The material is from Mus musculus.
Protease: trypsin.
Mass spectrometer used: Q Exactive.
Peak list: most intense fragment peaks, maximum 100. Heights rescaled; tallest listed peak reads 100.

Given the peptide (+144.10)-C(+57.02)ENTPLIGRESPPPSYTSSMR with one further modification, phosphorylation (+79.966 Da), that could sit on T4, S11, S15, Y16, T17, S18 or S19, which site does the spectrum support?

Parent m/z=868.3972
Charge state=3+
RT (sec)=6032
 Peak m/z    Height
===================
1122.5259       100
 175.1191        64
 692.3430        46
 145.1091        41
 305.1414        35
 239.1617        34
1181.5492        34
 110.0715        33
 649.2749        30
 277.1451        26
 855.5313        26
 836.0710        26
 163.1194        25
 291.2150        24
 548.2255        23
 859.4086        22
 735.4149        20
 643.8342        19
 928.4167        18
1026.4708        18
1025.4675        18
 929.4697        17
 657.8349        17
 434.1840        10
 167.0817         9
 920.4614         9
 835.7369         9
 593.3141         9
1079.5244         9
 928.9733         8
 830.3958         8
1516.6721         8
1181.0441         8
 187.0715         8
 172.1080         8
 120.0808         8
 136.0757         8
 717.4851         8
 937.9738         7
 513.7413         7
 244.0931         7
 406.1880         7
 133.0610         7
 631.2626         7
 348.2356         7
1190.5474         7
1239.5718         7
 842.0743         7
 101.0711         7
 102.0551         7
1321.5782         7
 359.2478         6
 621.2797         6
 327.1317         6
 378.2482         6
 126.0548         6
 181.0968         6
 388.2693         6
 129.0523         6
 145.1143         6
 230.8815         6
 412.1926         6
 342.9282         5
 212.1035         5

The ion evidence from y8 at 928.4167, y9 at 1025.4675 and y10 at 1122.5259 matches a modified S11 and not a modification on S15. Modification at S11 explains y8 at 928.4167, y9 at 1025.4675 and y10 at 1122.5259; modification at Y16 does not. A modification at S11 accounts for y8 at 928.4167, y9 at 1025.4675 and y10 at 1122.5259, whereas one at T17 does not. The modified site is S11, giving (+144.10)-C(+57.02)ENTPLIGRES(+79.97)PPPSYTSSMR.

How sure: very strong, 99%
Interpreted peaks:
m/z 102.0551: Imm-E
m/z 136.0757: Imm-Y
m/z 145.1091: cleaved tag
m/z 175.1191: y1
m/z 244.0931: int. EN
m/z 277.1451: a1
m/z 305.1414: b1
m/z 406.1880: a2
m/z 434.1840: b2
m/z 548.2255: b3
m/z 593.3141: b9^2
m/z 621.2797: a4
m/z 631.2626: b4-H2O
m/z 649.2749: b4
m/z 657.8349: b10^2
m/z 692.3430: b11-H3PO4^2
m/z 835.7369: precursor-H3PO4^3
m/z 836.0710: precursor-H3PO4^3+i
m/z 859.4086: b6
m/z 928.4167: y8
m/z 928.9733: y17-H3PO4^2
m/z 929.4697: y17-H3PO4^2+i
m/z 1025.4675: y9
m/z 1026.4708: y9+i
m/z 1122.5259: y10